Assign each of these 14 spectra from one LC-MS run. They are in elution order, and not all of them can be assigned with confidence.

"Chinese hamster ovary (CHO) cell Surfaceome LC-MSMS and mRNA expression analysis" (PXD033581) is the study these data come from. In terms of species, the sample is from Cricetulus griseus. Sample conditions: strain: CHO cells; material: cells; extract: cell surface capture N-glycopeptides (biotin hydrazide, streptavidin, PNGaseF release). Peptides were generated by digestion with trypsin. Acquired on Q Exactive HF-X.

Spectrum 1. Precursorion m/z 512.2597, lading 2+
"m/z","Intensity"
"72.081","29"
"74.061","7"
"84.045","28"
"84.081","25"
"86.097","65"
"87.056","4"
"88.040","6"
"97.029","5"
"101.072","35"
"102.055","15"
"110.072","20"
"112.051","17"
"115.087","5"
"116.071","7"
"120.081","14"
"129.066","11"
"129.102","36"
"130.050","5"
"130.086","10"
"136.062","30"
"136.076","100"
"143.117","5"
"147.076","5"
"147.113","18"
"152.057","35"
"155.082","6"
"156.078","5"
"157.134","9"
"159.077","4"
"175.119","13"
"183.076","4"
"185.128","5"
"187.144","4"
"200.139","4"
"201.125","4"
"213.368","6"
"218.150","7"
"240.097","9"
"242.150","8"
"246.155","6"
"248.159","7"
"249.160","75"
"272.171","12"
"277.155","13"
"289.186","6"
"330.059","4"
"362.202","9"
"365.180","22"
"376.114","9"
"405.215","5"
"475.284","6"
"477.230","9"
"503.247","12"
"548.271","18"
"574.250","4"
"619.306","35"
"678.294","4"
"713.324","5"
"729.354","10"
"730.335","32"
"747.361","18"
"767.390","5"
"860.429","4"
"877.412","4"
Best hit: YLQAAN[+0.9840]NTK
Match confidence: 90%
Other possibilities: YLQAANN[+0.9840]TK (5%)
Explained intensity: 63%
Source protein: ERO1-like protein beta isoform X1 (Ero1b, A0A8C2N4H7)
Location: 117-125
Taxon: Cricetulus griseus
Neutral mass: 1022.505 Da
Ion assignments (first sequence):
136.076 → Y immonium
249.160 → a2
86.097 → L/I immonium
129.102 → y1-H2O
101.072 → Q immonium
619.306 → y6
730.335 → y7-NH3
84.045 → Q-NH3 immonium
84.081 → K-NH3 immonium
365.180 → y7-H2O++
548.271 → y5
147.113 → y1
747.361 → y7
277.155 → b2
503.247 → precursor-H2O++
729.354 → y7-H2O
130.086 → y1-NH3
362.202 → y3
477.230 → y4
242.150 → int(LQ)
74.061 → T immonium
248.159 → y2
405.215 → b3
87.056 → N immonium
877.412 → b8

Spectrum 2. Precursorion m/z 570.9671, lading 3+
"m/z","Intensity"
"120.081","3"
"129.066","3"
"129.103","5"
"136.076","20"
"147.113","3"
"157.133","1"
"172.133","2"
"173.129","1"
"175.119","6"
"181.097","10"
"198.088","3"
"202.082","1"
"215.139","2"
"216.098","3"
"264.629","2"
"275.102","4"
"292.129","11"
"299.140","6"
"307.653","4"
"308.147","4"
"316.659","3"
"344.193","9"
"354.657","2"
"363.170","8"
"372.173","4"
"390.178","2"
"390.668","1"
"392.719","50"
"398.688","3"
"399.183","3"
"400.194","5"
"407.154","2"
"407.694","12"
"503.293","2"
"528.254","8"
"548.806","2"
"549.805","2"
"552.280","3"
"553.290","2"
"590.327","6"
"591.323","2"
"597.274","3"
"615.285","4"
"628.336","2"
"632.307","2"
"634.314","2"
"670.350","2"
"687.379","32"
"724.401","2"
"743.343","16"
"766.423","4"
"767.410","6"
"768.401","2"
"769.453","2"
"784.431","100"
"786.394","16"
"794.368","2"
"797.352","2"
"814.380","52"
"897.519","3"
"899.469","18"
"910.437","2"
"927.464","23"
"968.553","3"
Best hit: RQN[+0.9840]QSQALPPSSLQR
Match confidence: 95%
Explained intensity: 78%
Neutral mass: 1709.879 Da
Ion assignments:
784.431 → y7
814.380 → b7
392.719 → y7++
687.379 → y6
927.464 → b8
899.469 → a8
743.343 → b6
407.694 → b7++
344.193 → y6++
528.254 → b4
363.170 → b6-H2O++
767.410 → y7-NH3
299.140 → b5-H2O++
590.327 → y5
175.119 → y1
400.194 → b3
372.173 → b6++
615.285 → b5
766.423 → y7-H2O
308.147 → b5++
398.688 → b7-H2O++
597.274 → b5-H2O
216.098 → int(QS)
399.183 → b7-NH3++
897.519 → y8
552.280 → b10-H2O++
198.088 → int(QS-H2O)
968.553 → y9
503.293 → y4
548.806 → y10++
264.629 → b4++
797.352 → b7-NH3
670.350 → y6-NH3
910.437 → b8-NH3

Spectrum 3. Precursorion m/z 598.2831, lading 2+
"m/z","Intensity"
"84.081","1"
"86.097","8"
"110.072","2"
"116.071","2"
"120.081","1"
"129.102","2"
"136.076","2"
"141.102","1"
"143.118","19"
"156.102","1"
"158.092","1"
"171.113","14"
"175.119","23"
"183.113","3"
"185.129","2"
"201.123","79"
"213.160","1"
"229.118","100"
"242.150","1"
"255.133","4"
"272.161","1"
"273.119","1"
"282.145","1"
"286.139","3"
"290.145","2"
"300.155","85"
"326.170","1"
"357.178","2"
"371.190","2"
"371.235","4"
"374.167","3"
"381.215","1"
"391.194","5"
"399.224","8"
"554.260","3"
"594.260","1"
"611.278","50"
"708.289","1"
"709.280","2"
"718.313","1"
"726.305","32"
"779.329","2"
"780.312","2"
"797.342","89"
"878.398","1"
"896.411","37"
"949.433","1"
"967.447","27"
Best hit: DLAVADGYTN[+0.9840]R
Match confidence: 99%
Explained intensity: 95%
Source protein: Integrin alpha 3 (Itga3, A0A8C2MSN1)
Location: 77-87
Taxon: Cricetulus griseus
Neutral mass: 1194.552 Da
Ion assignments:
229.118 → b2
797.342 → y7
300.155 → b3
201.123 → a2
611.278 → y5
896.411 → y8
726.305 → y6
967.447 → y9
175.119 → y1
143.118 → int(AV-CO)
171.113 → int(AV)
399.224 → b4
86.097 → L/I immonium
391.194 → y3
554.260 → y4
374.167 → y3-NH3
286.139 → int(VAD)
136.076 → Y immonium
780.312 → y7-NH3
357.178 → int(AVAD)
290.145 → y2
185.129 → int(LA)
779.329 → y7-H2O
709.280 → y6-NH3
242.150 → int(AVA)
158.092 → y1-NH3
272.161 → a3
282.145 → b3-H2O
273.119 → y2-NH3
878.398 → y8-H2O
708.289 → y6-H2O
949.433 → y9-H2O
381.215 → b4-H2O

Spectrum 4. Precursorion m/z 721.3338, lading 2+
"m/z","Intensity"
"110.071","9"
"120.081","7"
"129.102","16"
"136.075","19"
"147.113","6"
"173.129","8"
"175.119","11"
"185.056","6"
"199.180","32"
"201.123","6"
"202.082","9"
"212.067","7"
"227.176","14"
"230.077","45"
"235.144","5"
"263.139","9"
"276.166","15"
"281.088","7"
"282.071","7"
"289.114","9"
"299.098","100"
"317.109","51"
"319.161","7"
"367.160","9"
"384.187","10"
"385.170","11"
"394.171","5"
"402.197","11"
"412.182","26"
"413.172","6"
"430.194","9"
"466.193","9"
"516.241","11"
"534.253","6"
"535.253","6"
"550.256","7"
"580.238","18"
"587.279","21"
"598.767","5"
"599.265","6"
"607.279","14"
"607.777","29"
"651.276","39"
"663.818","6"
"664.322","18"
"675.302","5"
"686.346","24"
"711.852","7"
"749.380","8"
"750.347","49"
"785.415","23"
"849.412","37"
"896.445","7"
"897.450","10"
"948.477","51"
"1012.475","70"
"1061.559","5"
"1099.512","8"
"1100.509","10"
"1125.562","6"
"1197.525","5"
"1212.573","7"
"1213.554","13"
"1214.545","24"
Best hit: NN[+0.9840]SIYVVANM[+15.9949]GDK
Match confidence: 65%
Other possibilities: N[+0.9840]NSIYVVANM[+15.9949]GDK (35%)
Source protein: Pantetheinase (Vnn1, G3I740)
Location: 131-143
Taxon: Cricetulus griseus
Neutral mass: 1440.653 Da
Ion assignments (first sequence):
299.098 → b3-H2O
1012.475 → y9
948.477 → y9-CH4SO
317.109 → b3
750.347 → y7
230.077 → b2
651.276 → y6
849.412 → y8
412.182 → b4-H2O
686.346 → y7-CH4SO
785.415 → y8-CH4SO
587.279 → y6-CH4SO
136.075 → Y immonium
580.238 → y5
129.102 → y1-H2O
402.197 → a4
516.241 → y5-CH4SO
466.193 → y4
430.194 → b4
367.160 → y7-NH3++
289.114 → a3
202.082 → a2
263.139 → int(YV)
173.129 → int(SI-CO)
319.161 → y3
212.067 → b2-H2O
201.123 → int(SI)
147.113 → y1
413.172 → b4-NH3
1125.562 → y10
235.144 → int(YV-CO)
1061.559 → y10-CH4SO
675.302 → b6-NH3

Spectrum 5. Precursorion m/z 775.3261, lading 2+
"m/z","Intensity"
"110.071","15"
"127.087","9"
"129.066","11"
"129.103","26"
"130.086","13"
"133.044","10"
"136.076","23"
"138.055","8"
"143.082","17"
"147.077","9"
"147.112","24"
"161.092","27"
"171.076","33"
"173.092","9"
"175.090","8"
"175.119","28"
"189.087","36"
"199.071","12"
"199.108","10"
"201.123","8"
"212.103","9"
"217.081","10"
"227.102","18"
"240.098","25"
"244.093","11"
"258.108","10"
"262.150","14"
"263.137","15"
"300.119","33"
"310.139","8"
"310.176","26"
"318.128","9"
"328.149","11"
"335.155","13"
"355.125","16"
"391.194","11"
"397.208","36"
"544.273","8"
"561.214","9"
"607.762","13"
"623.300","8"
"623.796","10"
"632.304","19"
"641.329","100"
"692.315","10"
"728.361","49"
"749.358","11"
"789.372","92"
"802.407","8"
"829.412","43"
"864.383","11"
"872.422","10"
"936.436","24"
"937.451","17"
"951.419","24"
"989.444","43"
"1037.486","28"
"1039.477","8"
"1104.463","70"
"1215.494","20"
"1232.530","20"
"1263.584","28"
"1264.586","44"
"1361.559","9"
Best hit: TSEQNC[+58.0055]TSPFSYK
Match confidence: 90%
Source protein: Integrin beta (Itgb1, G3HZ55)
Location: 208-220
Taxon: Cricetulus griseus
Neutral mass: 1548.638 Da
Ion assignments:
641.329 → y5
1104.463 → y9
728.361 → y6
829.412 → y7
189.087 → b2
397.208 → y3
300.119 → b3-H2O
171.076 → b2-H2O
161.092 → a2
129.103 → y1-H2O
310.176 → y2
240.098 → int(EQ-H2O)
147.112 → y1
136.076 → Y immonium
1215.494 → y10-NH3
1232.530 → y10
130.086 → y1-NH3
607.762 → y10-H2O++
199.071 → int(SE-H2O)
217.081 → int(SE)
258.108 → int(EQ)
318.128 → b3
1361.559 → y11
544.273 → y4

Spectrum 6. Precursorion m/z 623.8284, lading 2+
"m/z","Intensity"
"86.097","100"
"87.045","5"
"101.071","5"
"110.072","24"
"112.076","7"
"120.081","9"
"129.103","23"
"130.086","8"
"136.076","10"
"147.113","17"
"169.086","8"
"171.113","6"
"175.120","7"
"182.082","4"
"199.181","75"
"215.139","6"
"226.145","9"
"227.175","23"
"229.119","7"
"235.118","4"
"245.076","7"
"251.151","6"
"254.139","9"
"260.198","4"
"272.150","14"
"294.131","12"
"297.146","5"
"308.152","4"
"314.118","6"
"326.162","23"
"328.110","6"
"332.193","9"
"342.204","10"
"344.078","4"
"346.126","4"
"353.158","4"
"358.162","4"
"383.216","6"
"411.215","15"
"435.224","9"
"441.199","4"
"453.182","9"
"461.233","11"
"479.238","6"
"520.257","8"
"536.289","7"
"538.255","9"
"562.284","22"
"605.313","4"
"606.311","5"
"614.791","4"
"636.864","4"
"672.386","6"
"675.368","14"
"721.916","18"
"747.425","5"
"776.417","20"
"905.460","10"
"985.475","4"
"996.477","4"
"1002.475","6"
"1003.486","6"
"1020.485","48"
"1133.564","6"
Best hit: LLN[+0.9840]ETLTENAK
Match confidence: 99%
Explained intensity: 58%
Source protein: Tetraspanin (Tspan8, A0A8C2MNC9)
Location: 116-126
Taxon: Cricetulus griseus
Neutral mass: 1245.642 Da
Ion assignments:
86.097 → L/I immonium
199.181 → a2
1020.485 → y9
129.103 → y1-H2O
227.175 → b2
562.284 → y5
776.417 → y7
147.113 → y1
675.368 → y6
461.233 → y4
905.460 → y8
342.204 → b3
332.193 → y3
130.086 → y1-NH3
229.119 → int(LN[+0.9840])
245.076 → int(N[+0.9840]E)
1003.486 → y9-H2O iso1
1133.564 → y10
215.139 → int(TL)
1002.475 → y9-H2O
346.126 → int(N[+0.9840]ET)
358.162 → int(LN[+0.9840]E)

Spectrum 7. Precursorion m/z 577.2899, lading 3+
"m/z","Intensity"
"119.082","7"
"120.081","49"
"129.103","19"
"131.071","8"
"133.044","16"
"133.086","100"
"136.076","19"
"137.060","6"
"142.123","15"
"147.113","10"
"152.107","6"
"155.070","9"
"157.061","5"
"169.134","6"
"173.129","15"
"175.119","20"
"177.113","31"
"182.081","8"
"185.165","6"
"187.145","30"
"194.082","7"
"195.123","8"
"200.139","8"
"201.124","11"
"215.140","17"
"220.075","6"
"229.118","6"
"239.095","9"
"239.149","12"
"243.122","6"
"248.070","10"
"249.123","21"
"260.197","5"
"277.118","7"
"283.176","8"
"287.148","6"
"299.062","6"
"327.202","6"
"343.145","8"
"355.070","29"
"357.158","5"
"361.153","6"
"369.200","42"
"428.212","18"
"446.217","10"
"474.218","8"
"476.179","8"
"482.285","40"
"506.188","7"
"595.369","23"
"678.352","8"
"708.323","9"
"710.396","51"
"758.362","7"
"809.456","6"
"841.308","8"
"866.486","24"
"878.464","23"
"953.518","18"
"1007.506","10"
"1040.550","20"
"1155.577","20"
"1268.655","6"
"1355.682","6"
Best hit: LTC[+58.0055]SLNSSGVDIIGHR
Match confidence: 90%
Neutral mass: 1728.848 Da
Ion assignments:
710.396 → y6
369.200 → y3
482.285 → y4
187.145 → a2
866.486 → y8
595.369 → y5
175.119 → y1
1040.550 → y10
953.518 → y9
215.140 → b2
476.179 → int(C[+58.0055]SLN)
758.362 → y14++

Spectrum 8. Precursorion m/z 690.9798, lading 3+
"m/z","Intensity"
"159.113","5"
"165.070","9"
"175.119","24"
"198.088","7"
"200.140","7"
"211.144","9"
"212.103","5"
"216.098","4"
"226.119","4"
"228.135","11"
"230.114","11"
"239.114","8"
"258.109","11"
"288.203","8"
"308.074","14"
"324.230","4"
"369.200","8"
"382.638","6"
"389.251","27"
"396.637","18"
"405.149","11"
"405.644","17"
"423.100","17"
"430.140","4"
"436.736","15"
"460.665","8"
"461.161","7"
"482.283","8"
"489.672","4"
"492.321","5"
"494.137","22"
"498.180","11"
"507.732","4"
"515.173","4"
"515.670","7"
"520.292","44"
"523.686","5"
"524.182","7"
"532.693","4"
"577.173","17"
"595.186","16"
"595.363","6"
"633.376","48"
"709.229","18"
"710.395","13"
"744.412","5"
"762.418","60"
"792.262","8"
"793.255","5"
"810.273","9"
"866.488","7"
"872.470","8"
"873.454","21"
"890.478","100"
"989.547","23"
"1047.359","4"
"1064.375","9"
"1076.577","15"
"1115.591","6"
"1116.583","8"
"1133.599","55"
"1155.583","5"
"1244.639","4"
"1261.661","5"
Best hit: M[+15.9949]C[+58.0055]NATNTQGSVQEIMTLR
Match confidence: 90%
Neutral mass: 2069.918 Da
Ion assignments:
890.478 → y7
762.418 → y6
1133.599 → y10
633.376 → y5
520.292 → y4
389.251 → y3
175.119 → y1
989.547 → y8
494.137 → b4
873.454 → y7-NH3
709.229 → b6
577.173 → b5-H2O
423.100 → b3
595.186 → b5
436.736 → y7-H2O++
1076.577 → y9
228.135 → int(VQ)
230.114 → int(TQ)
258.109 → int(QE)
1064.375 → b10-H2O
810.273 → b7
288.203 → y2
872.470 → y7-H2O
1116.583 → y10-NH3
792.262 → b7-H2O
200.140 → int(VQ-CO)
198.088 → int(TN-H2O)
1115.591 → y10-H2O
793.255 → b7-NH3
212.103 → int(TQ-H2O)
744.412 → y6-H2O
1261.661 → y11
430.140 → b4-CH4SO
216.098 → int(TN)
1244.639 → y11-NH3

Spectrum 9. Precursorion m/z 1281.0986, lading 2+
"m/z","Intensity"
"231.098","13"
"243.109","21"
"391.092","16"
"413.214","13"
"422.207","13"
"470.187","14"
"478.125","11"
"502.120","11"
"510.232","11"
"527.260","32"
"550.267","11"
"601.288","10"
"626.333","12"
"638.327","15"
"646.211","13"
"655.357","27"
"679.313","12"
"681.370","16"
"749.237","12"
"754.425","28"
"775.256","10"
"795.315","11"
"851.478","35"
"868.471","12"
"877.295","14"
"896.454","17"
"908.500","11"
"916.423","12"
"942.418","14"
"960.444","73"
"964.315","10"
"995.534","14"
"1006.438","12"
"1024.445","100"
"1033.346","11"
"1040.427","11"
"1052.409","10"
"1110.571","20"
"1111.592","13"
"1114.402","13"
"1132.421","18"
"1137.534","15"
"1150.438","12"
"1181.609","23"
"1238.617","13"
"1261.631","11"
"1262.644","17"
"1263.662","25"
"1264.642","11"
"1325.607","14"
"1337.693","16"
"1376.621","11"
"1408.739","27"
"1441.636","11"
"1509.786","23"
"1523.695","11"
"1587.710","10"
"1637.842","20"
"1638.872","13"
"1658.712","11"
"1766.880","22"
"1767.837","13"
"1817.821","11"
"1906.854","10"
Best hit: AVNQNKPVGSWVGATQEC[+58.0055]NDSSVL
Match confidence: 90%
Neutral mass: 2560.183 Da
Ion assignments:
851.478 → b8
527.260 → b5
655.357 → b6
1408.739 → b14
1263.662 → b12-NH3
1181.609 → b11
1509.786 → b15
1766.880 → b17
1637.842 → b16
1337.693 → b13
391.092 → int(C[+58.0055]ND)
638.327 → b6-NH3
995.534 → b10
413.214 → b4
626.333 → int(PVGSWV)
478.125 → int(C[+58.0055]NDS)
510.232 → b5-NH3
908.500 → b9
795.315 → y7
1906.854 → y18
1052.409 → y9

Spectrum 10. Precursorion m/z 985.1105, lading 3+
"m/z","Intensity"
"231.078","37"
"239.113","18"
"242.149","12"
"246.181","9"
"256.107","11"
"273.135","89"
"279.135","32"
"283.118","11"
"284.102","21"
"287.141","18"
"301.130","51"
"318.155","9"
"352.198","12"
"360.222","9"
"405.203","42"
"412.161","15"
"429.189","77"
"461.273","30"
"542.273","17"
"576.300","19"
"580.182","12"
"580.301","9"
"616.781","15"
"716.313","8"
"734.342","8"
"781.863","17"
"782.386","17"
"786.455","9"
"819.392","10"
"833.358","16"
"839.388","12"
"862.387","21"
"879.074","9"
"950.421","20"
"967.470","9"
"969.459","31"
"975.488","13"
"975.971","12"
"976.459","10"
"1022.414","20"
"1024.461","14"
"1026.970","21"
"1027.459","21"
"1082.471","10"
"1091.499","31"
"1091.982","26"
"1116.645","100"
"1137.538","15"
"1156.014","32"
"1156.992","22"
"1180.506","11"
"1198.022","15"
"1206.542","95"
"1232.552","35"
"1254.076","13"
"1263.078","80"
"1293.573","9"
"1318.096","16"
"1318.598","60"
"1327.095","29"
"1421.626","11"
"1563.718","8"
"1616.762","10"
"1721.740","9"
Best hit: NWQLTEEDFLN[+0.9840]RSSPLC[+58.0055]GNNDTNVK
Match confidence: 85%
Neutral mass: 2952.310 Da
Ion assignments:
1206.542 → y21++
273.135 → a2
1263.078 → y22++
429.189 → b3
1318.598 → y23-NH3++
301.130 → b2
1232.552 → y11
1156.014 → y20++
1091.499 → y19++
969.459 → y17++
461.273 → y4
1327.095 → y23++
284.102 → b2-NH3
1026.970 → y18++
1022.414 → y9
576.300 → y5
542.273 → b4
781.863 → y14++
1318.096 → y23-H2O++
616.781 → y11++
412.161 → b3-NH3
1198.022 → y21-NH3++
1254.076 → y22-H2O++
242.149 → int(QL)
839.388 → y15++
1180.506 → b20-H2O++
283.118 → b2-H2O
1616.762 → b13-H2O
1082.471 → y19-H2O++
246.181 → y2
360.222 → y3

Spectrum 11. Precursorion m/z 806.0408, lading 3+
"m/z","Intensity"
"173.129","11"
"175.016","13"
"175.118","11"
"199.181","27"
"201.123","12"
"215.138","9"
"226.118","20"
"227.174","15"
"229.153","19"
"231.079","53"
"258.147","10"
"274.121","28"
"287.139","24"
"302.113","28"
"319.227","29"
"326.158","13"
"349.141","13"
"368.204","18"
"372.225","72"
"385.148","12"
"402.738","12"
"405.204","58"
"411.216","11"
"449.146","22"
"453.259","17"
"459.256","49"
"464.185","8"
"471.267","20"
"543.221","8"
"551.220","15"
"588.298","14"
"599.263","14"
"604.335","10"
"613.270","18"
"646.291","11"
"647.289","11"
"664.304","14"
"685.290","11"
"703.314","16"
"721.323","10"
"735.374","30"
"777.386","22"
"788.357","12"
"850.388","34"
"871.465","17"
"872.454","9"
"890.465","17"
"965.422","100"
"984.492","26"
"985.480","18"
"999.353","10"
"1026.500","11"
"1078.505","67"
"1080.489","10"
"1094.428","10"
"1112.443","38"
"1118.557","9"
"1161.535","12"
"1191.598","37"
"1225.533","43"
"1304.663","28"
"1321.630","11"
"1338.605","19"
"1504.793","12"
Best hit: DWM[+15.9949]PN[+0.9840]NHSIILIDDFESPQK
Match confidence: 50%
Other possibilities: DWM[+15.9949]PNN[+0.9840]HSIILIDDFESPQK (45%)
Neutral mass: 2415.101 Da
Ion assignments (first sequence):
965.422 → y8
372.225 → y3
1078.505 → y9
459.256 → y4
1225.533 → b10
1112.443 → b9
1191.598 → y10
850.388 → y7
735.374 → y6
1304.663 → y11
302.113 → b2
274.121 → a2
199.181 → int(II-CO)
984.492 → y17++
449.146 → b3
226.118 → int(PQ)
1338.605 → b11
613.270 → b10++
227.174 → int(II)
551.220 → int(PN[+0.9840]NHS)
588.298 → y5
664.304 → int(PN[+0.9840]NHSI)
1161.535 → b10-CH4SO
1504.793 → y13
201.123 → int(SI)
385.148 → b3-CH4SO
173.129 → int(SI-CO)
1094.428 → b9-H2O
999.353 → b8
258.147 → y2-NH3
464.185 → int(PN[+0.9840]NH)

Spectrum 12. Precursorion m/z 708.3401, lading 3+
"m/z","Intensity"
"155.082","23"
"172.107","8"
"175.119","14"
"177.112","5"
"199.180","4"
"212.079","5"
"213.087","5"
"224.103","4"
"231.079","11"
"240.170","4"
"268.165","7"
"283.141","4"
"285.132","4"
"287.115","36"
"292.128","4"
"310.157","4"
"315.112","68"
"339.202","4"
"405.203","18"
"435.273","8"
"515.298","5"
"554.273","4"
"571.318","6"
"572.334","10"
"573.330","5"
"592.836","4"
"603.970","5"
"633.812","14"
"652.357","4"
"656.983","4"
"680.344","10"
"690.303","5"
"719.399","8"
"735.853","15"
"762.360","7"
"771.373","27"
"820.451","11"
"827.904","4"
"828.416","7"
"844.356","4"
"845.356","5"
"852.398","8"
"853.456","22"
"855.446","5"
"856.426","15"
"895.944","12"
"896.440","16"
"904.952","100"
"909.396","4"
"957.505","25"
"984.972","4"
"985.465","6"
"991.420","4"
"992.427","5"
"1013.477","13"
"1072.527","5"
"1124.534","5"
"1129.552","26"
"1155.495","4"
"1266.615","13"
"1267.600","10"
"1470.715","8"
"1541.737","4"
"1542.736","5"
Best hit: PGC[+58.0055]PGIAGFHGNHTFHFLR
Match confidence: 90%
Neutral mass: 2121.998 Da
Ion assignments:
957.505 → y7
155.082 → b2
896.440 → y16-NH3++ iso1
175.119 → y1
1013.477 → y18++
895.944 → y16-NH3++
820.451 → y6
572.334 → y4
719.399 → y5
435.273 → y3
762.360 → y13-NH3++
985.465 → y17++ iso1
984.972 → y17++
909.396 → b17-H2O++
656.983 → y17+++

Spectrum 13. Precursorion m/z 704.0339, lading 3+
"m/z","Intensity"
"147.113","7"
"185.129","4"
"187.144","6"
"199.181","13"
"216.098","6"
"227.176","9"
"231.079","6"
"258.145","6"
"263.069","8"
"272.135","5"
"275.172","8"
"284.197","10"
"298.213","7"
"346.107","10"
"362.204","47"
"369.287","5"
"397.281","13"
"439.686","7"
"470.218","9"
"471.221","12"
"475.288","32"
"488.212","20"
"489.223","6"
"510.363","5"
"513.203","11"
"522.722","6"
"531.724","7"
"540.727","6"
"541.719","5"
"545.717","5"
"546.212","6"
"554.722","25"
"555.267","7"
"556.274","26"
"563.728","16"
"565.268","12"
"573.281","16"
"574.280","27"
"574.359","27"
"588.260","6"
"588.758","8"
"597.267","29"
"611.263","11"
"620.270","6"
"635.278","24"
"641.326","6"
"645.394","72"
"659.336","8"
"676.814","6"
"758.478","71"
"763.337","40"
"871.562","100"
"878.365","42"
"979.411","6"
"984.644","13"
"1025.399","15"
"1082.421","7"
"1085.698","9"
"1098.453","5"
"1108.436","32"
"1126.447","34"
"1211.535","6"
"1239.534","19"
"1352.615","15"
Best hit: N[+0.9840]RSEFQN[+0.9840]M[+15.9949]TILIAVISQK
Match confidence: 98%
Explained intensity: 76%
Source protein: Signal peptide peptidase-like 2A (Sppl2a, A0A8C2LGG7)
Location: 129-146
Taxon: Cricetulus griseus
Neutral mass: 2109.080 Da
Ion assignments:
871.562 → y8
645.394 → y6
758.478 → y7
362.204 → y3
878.365 → b7
763.337 → b6
1126.447 → b9
1108.436 → b9-H2O
475.288 → y4
574.359 → y5
554.722 → b9-H2O++
635.278 → b5
488.212 → b4
1239.534 → b10
563.728 → b9++
1352.615 → b11
1025.399 → b8
397.281 → int(LIAV)
199.181 → int(IL-CO)
984.644 → y9
611.263 → b10-H2O++
513.203 → b8++
284.197 → int(IAV)
1085.698 → y10
227.176 → int(IL)
263.069 → int(N[+0.9840]M[+15.9949])
275.172 → y2
147.113 → y1
298.213 → int(LIA)
439.686 → b7++
258.145 → y2-NH3
216.098 → int(SQ)
676.814 → b11++
1211.535 → a10
620.270 → b10++
1098.453 → a9
272.135 → b2
185.129 → int(IA)

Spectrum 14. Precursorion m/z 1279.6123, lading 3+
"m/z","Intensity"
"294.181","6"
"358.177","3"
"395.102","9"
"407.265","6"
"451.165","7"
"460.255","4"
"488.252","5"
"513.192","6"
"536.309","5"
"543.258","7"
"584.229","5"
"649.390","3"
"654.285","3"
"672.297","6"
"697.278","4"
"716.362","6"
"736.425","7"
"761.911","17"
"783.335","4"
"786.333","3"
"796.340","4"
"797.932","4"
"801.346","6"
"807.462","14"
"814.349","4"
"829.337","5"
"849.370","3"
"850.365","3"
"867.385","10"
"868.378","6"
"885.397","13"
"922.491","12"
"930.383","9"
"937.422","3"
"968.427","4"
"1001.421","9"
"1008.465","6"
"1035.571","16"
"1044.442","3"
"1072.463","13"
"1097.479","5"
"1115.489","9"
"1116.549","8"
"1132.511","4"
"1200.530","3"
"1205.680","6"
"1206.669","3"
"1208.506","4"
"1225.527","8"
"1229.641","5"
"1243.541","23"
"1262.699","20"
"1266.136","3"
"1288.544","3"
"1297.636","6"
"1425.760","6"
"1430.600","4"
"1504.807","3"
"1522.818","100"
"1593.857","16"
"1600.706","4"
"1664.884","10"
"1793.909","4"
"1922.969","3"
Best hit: APADNN[+0.9840]TTVTEQPM[+15.9949]LGQEEEAAPYGGILDASLELFK
Match confidence: 60%
Other possibilities: APADN[+0.9840]NTTVTEQPM[+15.9949]LGQEEEAAPYGGILDASLELFK (35%)
Neutral mass: 3835.815 Da
Ion assignments (first sequence):
1522.818 → y14
1243.541 → b12
1262.699 → y12
761.911 → y14++
1593.857 → y15
1035.571 → y9
807.462 → y7
885.397 → b9
922.491 → y8
867.385 → b9-H2O
1664.884 → y16
1115.489 → b11
1225.527 → b12-H2O
543.258 → int(PM[+15.9949]LGQ)
736.425 → y6
1297.636 → y24++
1425.760 → y13
294.181 → y2
513.192 → int(PADNN[+0.9840])
672.297 → int(PM[+15.9949]LGQE)
1205.680 → y11
407.265 → y3
868.378 → b9-NH3
536.309 → y4
584.229 → b6
1097.479 → b11-H2O
488.252 → int(PYGGI)
1793.909 → y17
1600.706 → b15
968.427 → b10-H2O
649.390 → y5
1504.807 → y14-H2O
786.333 → b8
358.177 → int(PM[+15.9949]L)
1922.969 → y18